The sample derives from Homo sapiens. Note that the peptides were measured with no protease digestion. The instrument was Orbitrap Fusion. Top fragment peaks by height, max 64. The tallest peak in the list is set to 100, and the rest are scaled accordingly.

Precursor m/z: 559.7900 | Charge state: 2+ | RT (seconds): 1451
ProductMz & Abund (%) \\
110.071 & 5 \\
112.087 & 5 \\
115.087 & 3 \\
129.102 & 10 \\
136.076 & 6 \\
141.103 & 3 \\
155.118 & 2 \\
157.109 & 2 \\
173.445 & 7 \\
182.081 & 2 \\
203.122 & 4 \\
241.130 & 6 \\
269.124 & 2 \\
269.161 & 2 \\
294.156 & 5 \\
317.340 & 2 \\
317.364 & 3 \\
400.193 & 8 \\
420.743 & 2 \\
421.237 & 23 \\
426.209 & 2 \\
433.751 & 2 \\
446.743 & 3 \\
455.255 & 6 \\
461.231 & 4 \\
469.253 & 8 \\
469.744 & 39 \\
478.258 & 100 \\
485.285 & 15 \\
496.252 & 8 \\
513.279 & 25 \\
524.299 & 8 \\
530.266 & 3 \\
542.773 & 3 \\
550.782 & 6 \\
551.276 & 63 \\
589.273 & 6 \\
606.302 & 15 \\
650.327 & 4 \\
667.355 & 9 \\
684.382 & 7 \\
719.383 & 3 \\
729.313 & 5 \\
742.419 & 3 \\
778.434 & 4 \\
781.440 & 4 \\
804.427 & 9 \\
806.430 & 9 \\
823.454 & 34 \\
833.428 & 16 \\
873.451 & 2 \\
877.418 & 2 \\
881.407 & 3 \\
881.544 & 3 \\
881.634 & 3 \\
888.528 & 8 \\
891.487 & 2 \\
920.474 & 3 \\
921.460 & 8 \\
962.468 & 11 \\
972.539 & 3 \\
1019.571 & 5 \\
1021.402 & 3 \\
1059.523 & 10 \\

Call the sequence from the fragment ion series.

Given a precursor m/z of 559.7900 and a charge of 2+, the neutral mass equals 1117.565 Da.

Reading from the C-terminal end, the y series starts at water plus a proton (19.018):
y1 182.081: +163.063 = Y
y(n) 606.302: +424.221 = an unread stretch
y(n) 719.383: +113.081 = L/I
y(n) 833.428: +114.045 = N
y(n) 962.468: +129.040 = E
Subtracting the last y ion from MH+: 156.10 = R

b series from the N-terminal end, starting value H+ (1.007):
b(n) 400.193: +399.186 = an unread stretch
b(n) 513.279: +113.086 = L/I
b(n) 667.355: +154.076 = maybe G + P; order not shown
b(n) 823.454: +156.099 = R
From: last b ion; to: whole peptide (MH+ - H2O); difference: 277.11 = maybe N + Y; order not shown

Between the cleavages of b 823.454 and y 182.081, by the precursor mass: 114.04 = N

These singly charged ions give only part of the sequence: RENL[gap 154.076]RNY. Mass does not tell L from I, so L stands for either.

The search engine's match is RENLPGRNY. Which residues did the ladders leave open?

The gap of 154.076 is PG, calculated 154.074.
Whole peptide: calculated 1117.563 Da, measured 1117.565.

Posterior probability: 99%
Fragment annotation: 112.087 R-NH3 immonium | 136.076 Y immonium | 182.081 y_1 | 269.124 b_2-NH3 | 400.193 b_3 | 469.253 b_8^2 | 485.285 a_4 | 496.252 b_4-NH3 | 513.279 b_4 | 550.782 p-H2O^2 | 551.276 p-NH3^2 | 589.273 y_5-NH3 | 606.302 y_5 | 650.327 b_6-NH3 | 667.355 b_6 | 719.383 y_6 | 806.430 b_7-NH3 | 823.454 b_7 | 833.428 y_7 | 920.474 b_8-NH3 | 962.468 y_8